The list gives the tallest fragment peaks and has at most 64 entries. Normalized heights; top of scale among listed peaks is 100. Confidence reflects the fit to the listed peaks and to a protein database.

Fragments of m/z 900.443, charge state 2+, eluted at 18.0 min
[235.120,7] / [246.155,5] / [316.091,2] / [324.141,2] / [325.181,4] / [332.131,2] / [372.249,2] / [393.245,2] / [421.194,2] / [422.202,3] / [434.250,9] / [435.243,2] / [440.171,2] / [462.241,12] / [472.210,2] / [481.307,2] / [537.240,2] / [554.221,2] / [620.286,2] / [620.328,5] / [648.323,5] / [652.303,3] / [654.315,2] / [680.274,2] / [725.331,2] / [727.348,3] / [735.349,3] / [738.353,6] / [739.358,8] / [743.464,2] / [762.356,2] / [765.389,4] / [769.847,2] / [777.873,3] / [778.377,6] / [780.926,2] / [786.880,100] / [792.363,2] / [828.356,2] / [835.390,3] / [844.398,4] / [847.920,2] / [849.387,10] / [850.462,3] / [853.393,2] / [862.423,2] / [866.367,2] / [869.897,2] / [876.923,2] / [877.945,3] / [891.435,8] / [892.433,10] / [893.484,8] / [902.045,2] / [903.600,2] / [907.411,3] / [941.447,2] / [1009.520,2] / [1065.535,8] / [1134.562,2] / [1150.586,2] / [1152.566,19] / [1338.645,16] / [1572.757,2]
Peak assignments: {"246.155": "y2", "652.303": "y5", "765.389": "y6", "893.484": "y7", "1065.535": "y9", "1152.566": "y10", "1338.645": "y11", "738.353": "y12++", "1572.757": "y13", "786.880": "y13++", "325.181": "b3", "462.241": "b4", "648.323": "b5", "735.349": "b6", "792.363": "b7", "907.411": "b8", "777.873": "b13++", "472.210": "y4-NH3", "1134.562": "y10-H2O", "778.377": "y13-NH3++", "835.390": "y14-NH3++", "434.250": "a4", "620.328": "a5", "891.435": "prec-H2O++", "235.120": "int PH", "421.194": "int PHW", "680.274": "int PHWSGD"}
First choice: LNPHWSGDKLYNEAR, 99%
Modifications: none
Chemical formula: C80H118N24O24
Cleavages seen: 10 of 14
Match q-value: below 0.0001
Species: Mus musculus
Precursor neutral mass: 1798.871 Da
Order not shown by the fragments: L1-N2, Y11-E13, A14-R15

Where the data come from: Sample: Mus musculus. Recorded for this sample: material: spleen macrophages; health: beta-thalassemia; genotype: Hbbth3/+ (heterozygous beta1/beta2 globin deletion). Protease: trypsin. MS used: timsTOF Pro 2.